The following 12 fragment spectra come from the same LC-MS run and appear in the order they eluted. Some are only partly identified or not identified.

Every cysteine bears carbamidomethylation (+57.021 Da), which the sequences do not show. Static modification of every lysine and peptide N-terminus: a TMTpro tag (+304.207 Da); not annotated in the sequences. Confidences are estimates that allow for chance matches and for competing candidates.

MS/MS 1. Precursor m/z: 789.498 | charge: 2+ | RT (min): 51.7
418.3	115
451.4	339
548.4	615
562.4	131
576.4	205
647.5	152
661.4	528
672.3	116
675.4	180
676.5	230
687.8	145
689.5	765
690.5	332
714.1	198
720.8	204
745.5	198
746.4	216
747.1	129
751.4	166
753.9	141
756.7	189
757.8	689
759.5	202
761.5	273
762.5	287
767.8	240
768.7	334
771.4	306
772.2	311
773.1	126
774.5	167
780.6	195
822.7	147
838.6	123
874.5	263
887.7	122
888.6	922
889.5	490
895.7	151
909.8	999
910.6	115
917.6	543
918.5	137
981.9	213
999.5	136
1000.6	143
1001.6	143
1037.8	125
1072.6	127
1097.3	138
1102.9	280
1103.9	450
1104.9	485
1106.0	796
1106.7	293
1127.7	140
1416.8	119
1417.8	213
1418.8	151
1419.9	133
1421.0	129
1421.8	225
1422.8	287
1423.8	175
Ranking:
- RDIIDIPK	good, 90%
Modifications: only the fixed ones
Theoretical neutral mass: 1576.9798 Da
Cleavages seen: 4 of 7
From protein: E3 ubiquitin-protein ligase RNF146 (RNF146, Q9NTX7)
Observed mass: 1576.981 Da
Fragment annotation: y(1) (451.4), y(2) or a(2) (548.4), b(2) (576.4), y(3) or a(3) (661.4), b(3) (689.5), b(3) isotope (690.5), y(4)-NH3 (759.5), p-H2O 2+ (780.6), y(5) (889.5), b(5) (917.6), b(5) isotope (918.5), b(7) (1127.7)

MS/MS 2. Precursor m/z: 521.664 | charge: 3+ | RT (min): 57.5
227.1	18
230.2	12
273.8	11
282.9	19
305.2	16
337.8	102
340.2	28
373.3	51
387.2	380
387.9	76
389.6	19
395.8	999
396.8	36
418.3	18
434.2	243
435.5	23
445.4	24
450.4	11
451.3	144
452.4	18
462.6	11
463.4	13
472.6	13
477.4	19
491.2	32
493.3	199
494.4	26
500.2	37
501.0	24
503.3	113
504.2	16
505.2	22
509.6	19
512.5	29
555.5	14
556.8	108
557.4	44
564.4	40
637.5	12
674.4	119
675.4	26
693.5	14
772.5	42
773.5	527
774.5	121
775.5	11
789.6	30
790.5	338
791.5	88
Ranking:
- LQQVPELK	firm, 99%
Modifications: only the fixed ones
Theoretical neutral mass: 1561.9689 Da
Cleavages seen: 4 of 7
From protein: TBC1 domain family member 17 (TBC1D17, Q9HA65)
Observed mass: 1561.970 Da
Fragment annotation: b(3) 2+ (337.8), b(4) 2+ (387.2), y(4) 2+ (395.8), y(1)-NH3 (434.2), y(5) 2+ (445.4), y(1) (451.3), y(1) isotope (452.4), b(7) 2+ (556.8), y(2) (564.4), b(3) (674.4), y(4)-H2O (772.5), b(4) (773.5), b(4) isotope (774.5), y(4) (790.5), y(4) isotope (791.5)

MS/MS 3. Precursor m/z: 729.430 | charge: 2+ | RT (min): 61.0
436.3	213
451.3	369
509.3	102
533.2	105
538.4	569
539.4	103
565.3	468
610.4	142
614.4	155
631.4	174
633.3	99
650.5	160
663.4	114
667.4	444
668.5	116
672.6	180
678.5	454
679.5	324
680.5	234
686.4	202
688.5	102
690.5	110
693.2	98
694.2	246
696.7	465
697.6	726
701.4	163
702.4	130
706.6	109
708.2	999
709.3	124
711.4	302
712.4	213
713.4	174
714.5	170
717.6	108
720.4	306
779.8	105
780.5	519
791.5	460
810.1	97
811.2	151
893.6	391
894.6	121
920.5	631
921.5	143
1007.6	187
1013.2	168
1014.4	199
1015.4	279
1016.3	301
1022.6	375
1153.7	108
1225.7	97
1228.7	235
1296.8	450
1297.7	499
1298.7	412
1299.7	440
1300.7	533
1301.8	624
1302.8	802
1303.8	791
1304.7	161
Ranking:
- MELLESK	firm, 99%
Modifications: only the fixed ones
Theoretical neutral mass: 1456.8456 Da
Cleavages seen: 6 of 6
From protein: Intraflagellar transport protein 74 homolog (IFT74, Q96LB3)
Observed mass: 1456.845 Da
Fragment annotation: b(1) (436.3), y(1) (451.3), y(2) (538.4), y(2) isotope (539.4), b(2) (565.3), a(3) or y(3)-NH3 (650.5), y(3) (667.4), y(3) isotope (668.5), b(3) (678.5), p-H2O 2+ (720.4), y(4) (780.5), b(4) (791.5), y(5) (893.6), y(5) isotope (894.6), b(5) (920.5), b(5) isotope (921.5), b(6) (1007.6), y(6) (1022.6)

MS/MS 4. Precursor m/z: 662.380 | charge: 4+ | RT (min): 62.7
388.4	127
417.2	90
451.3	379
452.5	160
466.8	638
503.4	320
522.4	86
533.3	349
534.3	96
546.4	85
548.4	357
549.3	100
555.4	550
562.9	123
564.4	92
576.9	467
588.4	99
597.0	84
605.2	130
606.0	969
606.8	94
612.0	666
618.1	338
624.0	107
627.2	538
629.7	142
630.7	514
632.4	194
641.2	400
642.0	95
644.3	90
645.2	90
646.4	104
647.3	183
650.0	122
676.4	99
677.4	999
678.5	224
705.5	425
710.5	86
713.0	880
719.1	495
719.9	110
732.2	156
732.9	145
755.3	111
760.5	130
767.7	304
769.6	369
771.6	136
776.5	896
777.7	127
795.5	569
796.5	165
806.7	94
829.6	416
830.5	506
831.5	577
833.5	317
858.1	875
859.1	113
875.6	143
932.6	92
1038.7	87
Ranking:
- IDVYHYDVDIKPEK	firm, 99%
Modifications: only the fixed ones
Theoretical neutral mass: 2645.4886 Da
Cleavages seen: 10 of 13
From protein: Protein argonaute-4 (AGO4, Q9HCK5)
Observed mass: 2645.491 Da
Fragment annotation: y(1) (451.3), y(1) isotope (452.5), b(5) 2+ (466.8), b(2) (533.3), b(2) isotope (534.3), b(6) 2+ (548.4), b(7)-H2O 2+ (597.0), b(7) 2+ (606.0), b(3) (632.4), y(3) (677.4), y(3) isotope (678.5), b(9) 2+ (713.0), y(7) 2+ (719.1), b(10) 2+ (769.6), y(8) 2+ (776.5), b(4) (795.5), b(4) isotope (796.5), y(9) 2+ (858.1), b(5) (932.6)

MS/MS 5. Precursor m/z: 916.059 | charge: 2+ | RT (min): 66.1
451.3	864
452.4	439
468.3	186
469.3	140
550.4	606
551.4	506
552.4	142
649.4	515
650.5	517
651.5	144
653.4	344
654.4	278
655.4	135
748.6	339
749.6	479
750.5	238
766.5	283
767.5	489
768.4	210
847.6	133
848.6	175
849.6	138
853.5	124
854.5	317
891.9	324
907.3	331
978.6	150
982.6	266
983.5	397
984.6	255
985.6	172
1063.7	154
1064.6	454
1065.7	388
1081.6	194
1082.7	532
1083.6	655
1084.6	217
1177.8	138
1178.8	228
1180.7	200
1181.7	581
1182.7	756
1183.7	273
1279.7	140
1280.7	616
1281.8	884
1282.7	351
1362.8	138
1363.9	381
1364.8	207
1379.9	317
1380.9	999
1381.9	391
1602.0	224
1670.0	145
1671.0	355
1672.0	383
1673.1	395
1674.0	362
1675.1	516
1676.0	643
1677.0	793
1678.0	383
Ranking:
- M(ox)LAFAARTVVK	tentative, 60%
Observed mass: 1830.103 Da
Fragment annotation: y(1) (451.3), y(2) (550.4), y(3) (649.4), y(4) (750.5), b(5) (854.5), p-H2O 2+ (907.3), b(7)-H2O (1063.7), b(7)-NH3 (1064.6), b(7)-NH3 isotope (1065.7), b(7) (1081.6), y(8)-H2O (1177.8), y(8)-NH3 (1178.8), b(8) (1182.7), b(8) isotope (1183.7), b(9) (1281.8), b(9) isotope (1282.7), b(10)-H2O or y(10)-NH3 (1362.8), y(10) (1379.9), b(10) (1380.9), b(10) isotope (1381.9)

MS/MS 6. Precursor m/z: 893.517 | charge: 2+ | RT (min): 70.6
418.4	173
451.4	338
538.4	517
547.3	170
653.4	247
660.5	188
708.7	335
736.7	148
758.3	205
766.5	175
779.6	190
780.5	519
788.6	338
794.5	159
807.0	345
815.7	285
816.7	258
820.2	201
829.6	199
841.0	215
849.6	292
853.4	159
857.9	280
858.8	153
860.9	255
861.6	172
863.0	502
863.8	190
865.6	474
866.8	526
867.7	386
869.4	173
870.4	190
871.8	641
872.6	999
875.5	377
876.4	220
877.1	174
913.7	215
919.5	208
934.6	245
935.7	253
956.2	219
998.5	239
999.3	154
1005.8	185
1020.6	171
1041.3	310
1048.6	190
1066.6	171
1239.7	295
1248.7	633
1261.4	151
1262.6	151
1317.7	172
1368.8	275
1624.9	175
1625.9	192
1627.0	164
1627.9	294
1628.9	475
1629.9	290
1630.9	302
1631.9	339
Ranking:
- IELQMTLDSK	firm, 99%
Modifications: only the fixed ones
Theoretical neutral mass: 1785.0203 Da
Cleavages seen: 9 of 9
From protein: Rho-associated protein kinase 2 (ROCK2, O75116)
Observed mass: 1785.019 Da
Fragment annotation: b(1) (418.4), y(1) (451.4), y(2) (538.4), b(2) (547.3), y(3) (653.4), b(3) (660.5), y(4) (766.5), b(4) (788.6), y(5)-H2O (849.6), b(5) (919.5), y(6) (998.5), b(6) (1020.6), y(8) (1239.7), b(8) (1248.7), b(9)-H2O (1317.7), y(9) (1368.8)

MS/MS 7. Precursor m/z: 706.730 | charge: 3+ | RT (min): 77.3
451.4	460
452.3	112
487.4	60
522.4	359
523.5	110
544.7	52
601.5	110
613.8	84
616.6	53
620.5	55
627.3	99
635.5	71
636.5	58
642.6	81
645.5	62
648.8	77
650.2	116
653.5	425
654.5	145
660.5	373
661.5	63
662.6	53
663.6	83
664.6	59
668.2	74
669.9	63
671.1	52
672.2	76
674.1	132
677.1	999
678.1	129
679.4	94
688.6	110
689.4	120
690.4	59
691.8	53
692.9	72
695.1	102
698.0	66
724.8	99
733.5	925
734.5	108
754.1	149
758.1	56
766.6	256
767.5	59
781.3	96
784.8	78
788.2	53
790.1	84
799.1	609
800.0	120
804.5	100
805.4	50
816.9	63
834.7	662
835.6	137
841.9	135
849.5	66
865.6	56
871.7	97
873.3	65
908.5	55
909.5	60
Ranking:
- SEFLQESNLIMAK	firm, 99%
Modifications: only the fixed ones
Theoretical neutral mass: 2117.1688 Da
Cleavages seen: 6 of 12
From protein: Tetratricopeptide repeat protein 7B (TTC7B, Q86TV6)
Observed mass: 2117.168 Da
Fragment annotation: y(1) (451.4), y(1) isotope (452.3), y(2) (522.4), y(2) isotope (523.5), y(3) (653.5), y(3) isotope (654.5), b(9) 2+ (677.1), b(10) 2+ (733.5), y(4) (766.6), y(4) isotope (767.5), b(4) (781.3), b(11) 2+ (799.1), b(12) 2+ (834.7), b(5) (909.5)

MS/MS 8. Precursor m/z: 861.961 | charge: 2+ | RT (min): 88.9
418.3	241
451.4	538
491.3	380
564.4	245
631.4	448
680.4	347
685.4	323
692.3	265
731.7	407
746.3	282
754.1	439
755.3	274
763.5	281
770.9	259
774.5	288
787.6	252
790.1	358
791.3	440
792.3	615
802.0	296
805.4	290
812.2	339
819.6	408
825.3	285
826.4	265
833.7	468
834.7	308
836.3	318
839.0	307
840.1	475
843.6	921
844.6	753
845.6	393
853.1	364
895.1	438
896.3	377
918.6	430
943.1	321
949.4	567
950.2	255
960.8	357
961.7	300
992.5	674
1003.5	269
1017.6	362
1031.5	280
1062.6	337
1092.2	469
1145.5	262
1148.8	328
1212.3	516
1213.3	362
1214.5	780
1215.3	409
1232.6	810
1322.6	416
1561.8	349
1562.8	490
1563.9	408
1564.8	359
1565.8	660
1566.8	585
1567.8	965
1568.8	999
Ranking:
- WSNAGELMELIR	firm, 99%
Modifications: only the fixed ones
Theoretical neutral mass: 1721.9095 Da
Cleavages seen: 7 of 11
From protein: Translation initiation factor eIF2B subunit beta (EIF2B2, P49770)
Observed mass: 1721.907 Da
Fragment annotation: b(1) (491.3), y(10)-H2O 2+ (564.4), b(3) (692.3), b(4)-NH3 (746.3), b(4) (763.5), y(6) (774.5), p-H2O 2+ (853.1), b(6) (949.4), b(6) isotope (950.2), y(8) (960.8), y(9) (1031.5), b(7) (1062.6), y(10) (1145.5), y(11) (1232.6), b(9) (1322.6)

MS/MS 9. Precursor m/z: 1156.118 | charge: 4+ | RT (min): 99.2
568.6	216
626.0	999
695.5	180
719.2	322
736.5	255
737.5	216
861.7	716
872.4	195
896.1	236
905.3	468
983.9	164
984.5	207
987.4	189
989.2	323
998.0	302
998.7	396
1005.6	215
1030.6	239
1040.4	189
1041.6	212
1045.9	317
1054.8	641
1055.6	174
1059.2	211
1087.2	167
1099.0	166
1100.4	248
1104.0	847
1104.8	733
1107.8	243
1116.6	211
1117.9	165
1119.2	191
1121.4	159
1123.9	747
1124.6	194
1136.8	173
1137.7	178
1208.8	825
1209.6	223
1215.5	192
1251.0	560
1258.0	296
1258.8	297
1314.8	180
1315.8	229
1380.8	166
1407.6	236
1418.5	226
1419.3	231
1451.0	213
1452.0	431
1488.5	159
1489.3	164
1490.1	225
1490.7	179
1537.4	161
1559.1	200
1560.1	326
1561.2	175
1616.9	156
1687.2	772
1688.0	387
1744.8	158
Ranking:
- KVVSLNGELGDSWIVPLDNLTKDDLDEEEDTHL	firm, 99%
Modifications: only the fixed ones
Theoretical neutral mass: 4620.4268 Da
Cleavages seen: 10 of 32
From protein: Podocalyxin (PODXL, O00592)
Observed mass: 4620.443 Da
Fragment annotation: b(5) 2+ (568.6), y(7) (872.4), y(8) (987.4), y(14) 2+ (989.2), b(13) 2+ (998.0), b(4)-NH3 (1005.6), y(9) (1100.4), a(5) (1107.8), y(18) 2+ or b(17) 2+ (1208.8), y(10) (1215.5), b(26) 3+ (1251.0), y(19) 2+ or b(18)-NH3 2+ (1258.0), y(21) 2+ (1407.6), y(24) 2+ (1537.4), y(27) 2+ (1687.2), y(12)-H2O (1744.8)

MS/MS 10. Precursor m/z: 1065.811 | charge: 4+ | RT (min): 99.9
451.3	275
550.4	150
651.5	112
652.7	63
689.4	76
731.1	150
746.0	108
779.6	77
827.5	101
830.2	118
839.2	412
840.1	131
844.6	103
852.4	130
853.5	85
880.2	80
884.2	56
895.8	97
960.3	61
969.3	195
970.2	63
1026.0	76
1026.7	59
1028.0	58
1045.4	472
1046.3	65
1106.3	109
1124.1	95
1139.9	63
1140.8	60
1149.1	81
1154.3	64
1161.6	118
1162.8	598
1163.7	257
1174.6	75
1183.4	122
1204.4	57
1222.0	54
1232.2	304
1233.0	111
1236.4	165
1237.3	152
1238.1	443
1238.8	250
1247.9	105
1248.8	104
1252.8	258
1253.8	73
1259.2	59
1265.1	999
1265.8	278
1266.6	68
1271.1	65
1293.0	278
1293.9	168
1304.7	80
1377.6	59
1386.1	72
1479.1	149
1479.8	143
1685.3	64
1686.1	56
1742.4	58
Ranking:
- CVAGCPGLEELYLESNNIFISERPTDVLQTVK	firm, 99%
Modifications: only the fixed ones
Theoretical neutral mass: 4259.2103 Da
Cleavages seen: 16 of 31
From protein: Tubulin-specific chaperone E (TBCE, Q15813)
Observed mass: 4259.215 Da
Fragment annotation: y(1) (451.3), y(2) (550.4), y(3) (651.5), y(10) 2+ (731.1), b(11) 2+ (746.0), y(4) (779.6), b(12) 2+ (827.5), y(12) 2+ (839.2), b(5) (852.4), b(5) isotope (853.5), y(13) 2+ (895.8), y(14) 2+ (969.3), b(17) 2+ (1106.3), y(17) 2+ (1139.9), b(18) 2+ (1162.8), y(18) 2+ (1183.4), b(19) 2+ (1236.4), y(19)-H2O 2+ (1238.8), y(19) 2+ (1247.9), b(20) 2+ (1293.0), y(9) or y(20) 2+ (1304.7), y(21) 2+ (1386.1), b(23) 2+ (1479.1)

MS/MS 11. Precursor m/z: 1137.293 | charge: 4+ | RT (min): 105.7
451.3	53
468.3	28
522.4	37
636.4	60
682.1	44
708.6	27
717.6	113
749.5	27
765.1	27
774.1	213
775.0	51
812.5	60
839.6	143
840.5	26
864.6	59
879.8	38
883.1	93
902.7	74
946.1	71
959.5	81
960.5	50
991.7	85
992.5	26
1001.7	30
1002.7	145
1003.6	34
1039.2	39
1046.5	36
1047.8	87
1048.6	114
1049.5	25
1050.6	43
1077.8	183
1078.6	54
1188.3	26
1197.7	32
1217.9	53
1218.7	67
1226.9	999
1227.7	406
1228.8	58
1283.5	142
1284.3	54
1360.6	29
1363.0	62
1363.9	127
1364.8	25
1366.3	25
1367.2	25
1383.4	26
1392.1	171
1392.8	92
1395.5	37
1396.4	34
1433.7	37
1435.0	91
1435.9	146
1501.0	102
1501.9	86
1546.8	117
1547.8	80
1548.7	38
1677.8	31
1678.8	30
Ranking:
- YSEQFSSNDAIMSGCLPSNPWITDDTQFWDLNAK	firm, 99%
Modifications: only the fixed ones
Theoretical neutral mass: 4545.1390 Da
Cleavages seen: 18 of 33
From protein: Regulator of G-protein signaling 9 (RGS9, O75916)
Observed mass: 4545.143 Da
Fragment annotation: y(1) (451.3), b(1) (468.3), y(2) (522.4), y(3) (636.4), b(10) 2+ (717.6), y(4) (749.5), b(11) 2+ (774.1), b(4) (812.5), b(12) 2+ (839.6), y(5) (864.6), b(13) 2+ (883.1), b(5) (959.5), b(5) isotope (960.5), b(15) 2+ (991.7), b(6) (1046.5), y(6) (1050.6), y(15) 2+ (1077.8), y(7) (1197.7), y(18) 2+ (1226.9), y(19) 2+ (1283.5), y(21) 2+ (1392.1), b(10) (1433.7), y(22) 2+ (1435.0), y(23) 2+ (1501.0), b(11) (1546.8), b(11) isotope (1547.8), b(12) (1677.8), b(12) isotope (1678.8)

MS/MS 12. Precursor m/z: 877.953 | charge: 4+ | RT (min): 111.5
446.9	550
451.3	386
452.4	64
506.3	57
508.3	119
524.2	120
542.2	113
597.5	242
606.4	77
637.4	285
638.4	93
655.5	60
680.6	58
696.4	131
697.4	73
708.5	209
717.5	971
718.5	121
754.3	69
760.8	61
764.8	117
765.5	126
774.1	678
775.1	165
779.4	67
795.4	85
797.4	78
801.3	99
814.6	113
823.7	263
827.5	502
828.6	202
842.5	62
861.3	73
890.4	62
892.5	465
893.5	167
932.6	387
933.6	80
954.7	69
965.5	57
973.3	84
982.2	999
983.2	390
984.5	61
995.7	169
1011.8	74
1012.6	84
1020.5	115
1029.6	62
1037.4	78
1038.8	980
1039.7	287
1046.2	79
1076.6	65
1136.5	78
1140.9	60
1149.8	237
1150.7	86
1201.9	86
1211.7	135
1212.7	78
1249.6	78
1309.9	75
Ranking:
- EVYMPSSIFQDDFVIPDISEPGTWK	firm, 99%
Modifications: only the fixed ones
Theoretical neutral mass: 3507.7769 Da
Cleavages seen: 12 of 24
Observed mass: 3507.783 Da
Fragment annotation: y(5) 2+ (446.9), y(1) (451.3), y(1) isotope (452.4), y(2) (637.4), y(2) isotope (638.4), b(3) (696.4), b(3) isotope (697.4), y(10) 2+ (717.5), y(11) 2+ (774.1), y(4) (795.4), y(12)-H2O 2+ (814.6), y(12) 2+ (823.7), b(4) (827.5), b(4) isotope (828.6), y(5) (892.5), y(5) isotope (893.5), b(13) 2+ (932.6), y(14) 2+ (954.7), b(14) 2+ (982.2), b(15)-H2O 2+ (1029.6), b(15) 2+ (1038.8), y(17) 2+ (1149.8), b(8) (1211.7), b(8) isotope (1212.7), y(19) 2+ (1249.6)

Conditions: The biological source of the sample is Homo sapiens. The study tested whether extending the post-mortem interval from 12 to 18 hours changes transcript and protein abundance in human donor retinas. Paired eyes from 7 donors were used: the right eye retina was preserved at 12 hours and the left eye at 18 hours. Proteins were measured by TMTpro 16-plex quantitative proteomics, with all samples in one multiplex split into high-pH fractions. Conditions of this sample: material: retina (macular punch inferior to fovea); mixed in multiplex: post-mortem interval 12 h and 18 h, 7 donors; fraction: high pH fraction 29% acetonitrile. The sample was digested using trypsin. Fragmentation was carried out by CID, with Orbitrap Eclipse as the instrument. The fragment scans are low resolution (about ±0.5 m/z).